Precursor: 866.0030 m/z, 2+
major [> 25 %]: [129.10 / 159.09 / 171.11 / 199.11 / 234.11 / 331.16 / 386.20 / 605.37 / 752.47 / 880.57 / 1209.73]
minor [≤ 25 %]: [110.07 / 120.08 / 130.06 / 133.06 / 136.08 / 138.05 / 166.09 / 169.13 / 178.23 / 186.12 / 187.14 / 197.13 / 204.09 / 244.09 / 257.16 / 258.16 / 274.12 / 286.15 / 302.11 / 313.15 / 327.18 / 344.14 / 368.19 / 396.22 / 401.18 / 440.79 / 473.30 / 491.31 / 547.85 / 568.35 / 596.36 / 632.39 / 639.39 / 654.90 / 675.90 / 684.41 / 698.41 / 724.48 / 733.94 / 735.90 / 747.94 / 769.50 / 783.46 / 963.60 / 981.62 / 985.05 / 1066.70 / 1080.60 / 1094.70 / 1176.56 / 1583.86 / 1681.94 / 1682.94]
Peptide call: (ac)-AGRKLALKTIDWVAF
ID confidence: near certain
Mods: acetylation on the N-terminus
Calculated mass: 1729.9879 Da
Explained intensity: 34%
Cleavages seen: 11 of 14
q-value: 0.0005
Source protein: ATP synthase peripheral stalk subunit d, mitochondrial (ATP5PD, O75947)
Location: 2-16
Taxon: Homo sapiens
Precursor neutral mass: 1729.991 Da
Annotated peaks:
166.09 y1
327.18 b3
568.35 b5
639.39 b6
752.47 b7
880.57 b8
440.79 b8²⁺
981.62 b9
491.31 b9²⁺
1094.70 b10
547.85 b10²⁺
1209.73 b11
605.37 b11²⁺
698.41 b12²⁺
747.94 b13²⁺
783.46 b14²⁺
963.60 b9-H2O
596.36 b11-H2O²⁺
724.48 a7
1066.70 a10
401.18 int. DWV
120.08 imm(F)
159.09 imm(W)

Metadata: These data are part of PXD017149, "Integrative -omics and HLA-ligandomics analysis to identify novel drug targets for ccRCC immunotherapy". The sample was sourced from Homo sapiens. Conditions of this sample: material: tumor tissue; clinical group: clear cell renal cell carcinoma; extract: HLA class II peptides (Tü39 and L243 immunoprecipitation). Protease treatment was omitted before the peptides were measured. Data were collected with HCD fragmentation on LTQ Orbitrap.